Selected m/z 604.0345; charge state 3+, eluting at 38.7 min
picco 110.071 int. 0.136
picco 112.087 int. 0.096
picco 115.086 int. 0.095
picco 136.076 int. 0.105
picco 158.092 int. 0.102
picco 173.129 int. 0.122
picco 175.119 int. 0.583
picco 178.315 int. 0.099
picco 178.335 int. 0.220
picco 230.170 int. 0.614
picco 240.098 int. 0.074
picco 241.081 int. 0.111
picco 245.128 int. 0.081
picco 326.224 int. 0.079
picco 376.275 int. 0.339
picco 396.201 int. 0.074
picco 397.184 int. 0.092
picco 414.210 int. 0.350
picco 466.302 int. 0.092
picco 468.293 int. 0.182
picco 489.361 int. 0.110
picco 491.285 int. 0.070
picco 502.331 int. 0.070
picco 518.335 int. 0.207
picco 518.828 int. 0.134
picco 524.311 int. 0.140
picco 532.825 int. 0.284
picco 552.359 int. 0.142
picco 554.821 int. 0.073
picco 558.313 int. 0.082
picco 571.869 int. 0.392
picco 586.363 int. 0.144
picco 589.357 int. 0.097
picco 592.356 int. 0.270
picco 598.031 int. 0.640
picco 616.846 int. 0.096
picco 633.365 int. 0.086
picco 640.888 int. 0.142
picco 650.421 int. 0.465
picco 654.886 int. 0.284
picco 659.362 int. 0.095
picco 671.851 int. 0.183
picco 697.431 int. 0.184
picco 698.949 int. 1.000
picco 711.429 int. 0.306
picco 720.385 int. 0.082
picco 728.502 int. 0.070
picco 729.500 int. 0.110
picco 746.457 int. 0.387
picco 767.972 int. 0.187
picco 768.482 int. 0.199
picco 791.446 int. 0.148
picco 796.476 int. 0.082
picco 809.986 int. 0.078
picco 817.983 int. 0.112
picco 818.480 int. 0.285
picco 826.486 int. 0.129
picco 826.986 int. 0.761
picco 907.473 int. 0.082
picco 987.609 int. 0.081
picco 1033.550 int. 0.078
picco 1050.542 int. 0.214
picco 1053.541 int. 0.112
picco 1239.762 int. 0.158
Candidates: {"QERPPVK(+229.16)PFILTR": "confident, 99%"}
Modified residues: a TMT 6/10/11-plex tag on K7; Share of listed intensity explained: 52%; Backbone bonds with an ion: 9 of 12; Source protein: Immunoglobulin-binding protein 1 (IGBP1, P78318); Position in protein: 235-247; Species: Homo sapiens; Observed mass: 1809.082 Da; Order not fixed by the main ion series: Q1-E2, P5-V6, P8-F9
Fragment annotation:
112.087 → immonium R-17
158.092 → y1-17
175.119 → y1
230.170 → cleaved tag
240.098 → b2-18
241.081 → b2-17
245.128 → internal-PF
396.201 → b3-18
397.184 → b3-17
414.210 → b3
466.302 → y10^3
502.331 → y4
518.335 → y11^3
524.311 → b7-17^2
532.825 → b7^2
552.359 → y7^2
598.031 → precursor-18^3
650.421 → y9^2
654.886 → b9^2
698.949 → y10^2
711.429 → b10^2
746.457 → y6
767.972 → b11^2
768.482 → y11-17^2
809.986 → b12-17^2

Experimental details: Origin (species): Homo sapiens. Sample conditions: material: cultured cells. Proteins were subjected to digestion with trypsin. Instrument: Orbitrap Fusion Lumos, HCD.